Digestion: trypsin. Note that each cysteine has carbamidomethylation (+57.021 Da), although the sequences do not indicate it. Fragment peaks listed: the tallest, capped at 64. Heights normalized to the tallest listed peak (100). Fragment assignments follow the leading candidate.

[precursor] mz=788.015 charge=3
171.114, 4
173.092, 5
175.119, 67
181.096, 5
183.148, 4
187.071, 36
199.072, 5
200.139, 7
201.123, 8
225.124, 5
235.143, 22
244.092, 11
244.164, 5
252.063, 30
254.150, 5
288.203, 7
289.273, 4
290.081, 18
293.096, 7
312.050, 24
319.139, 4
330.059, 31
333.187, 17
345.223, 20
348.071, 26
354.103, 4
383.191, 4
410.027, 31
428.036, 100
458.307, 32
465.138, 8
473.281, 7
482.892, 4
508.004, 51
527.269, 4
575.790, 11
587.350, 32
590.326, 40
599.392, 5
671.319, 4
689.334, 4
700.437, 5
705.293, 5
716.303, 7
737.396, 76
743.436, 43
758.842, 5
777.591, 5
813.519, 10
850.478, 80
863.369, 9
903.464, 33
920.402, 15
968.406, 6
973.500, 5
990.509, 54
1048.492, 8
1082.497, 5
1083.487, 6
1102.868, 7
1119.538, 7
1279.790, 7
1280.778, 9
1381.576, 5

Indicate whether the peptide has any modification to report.
Nope.

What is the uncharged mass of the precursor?
With 1.00728 as the proton mass, (m/z − 1.00728) × 3 = 2361.023 Da.

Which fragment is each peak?
175.119 is y1 | 990.509 is y9 | 743.436 is y7 | 903.464 is y8 | 587.350 is y5 | 458.307 is y4 | 345.223 is y3 | 920.402 is b8 | 863.369 is b7 | 716.303 is b6 | 1119.538 is y10 | 288.203 is y2

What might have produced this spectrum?
KVEDEDFGYCESCGVEIGIR - 0.99

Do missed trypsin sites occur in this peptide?
The number of missed sites is 1: after K1.

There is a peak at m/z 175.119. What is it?
The identity of the m/z 175.119 peak is y1: the last residue (R), charge 1+.

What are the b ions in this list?
b6, b7 and b8.